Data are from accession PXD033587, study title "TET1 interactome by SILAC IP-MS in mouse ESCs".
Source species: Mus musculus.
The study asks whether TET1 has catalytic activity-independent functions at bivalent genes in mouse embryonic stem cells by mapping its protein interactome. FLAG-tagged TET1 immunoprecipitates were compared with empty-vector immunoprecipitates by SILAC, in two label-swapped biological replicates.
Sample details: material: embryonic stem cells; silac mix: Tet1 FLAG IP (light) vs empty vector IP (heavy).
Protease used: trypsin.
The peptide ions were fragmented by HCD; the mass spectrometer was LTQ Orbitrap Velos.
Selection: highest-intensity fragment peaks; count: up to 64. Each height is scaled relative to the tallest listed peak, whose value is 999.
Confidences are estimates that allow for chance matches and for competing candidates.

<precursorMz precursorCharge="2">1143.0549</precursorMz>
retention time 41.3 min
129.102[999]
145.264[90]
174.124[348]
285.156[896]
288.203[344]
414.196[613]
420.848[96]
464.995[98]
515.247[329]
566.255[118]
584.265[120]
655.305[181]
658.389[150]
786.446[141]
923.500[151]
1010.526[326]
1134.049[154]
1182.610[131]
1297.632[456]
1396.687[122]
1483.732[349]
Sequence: [Carbamidomethyl]-VQETSAESVDATSHQLQELR (confidence 75%)
Measured neutral mass: 2284.095 Da
Explained peaks: 129.102 is a1, 285.156 is b2, 414.196 is b3, 1297.632 is y11, 1483.732 is y13, 288.203 is y2, 515.247 is b4, 1010.526 is y8, 655.305 is b6-H2O, 1134.049 is parent-H2O^2, 923.500 is y7, 658.389 is y5, 786.446 is y6, 1182.610 is y10, 584.265 is b5-H2O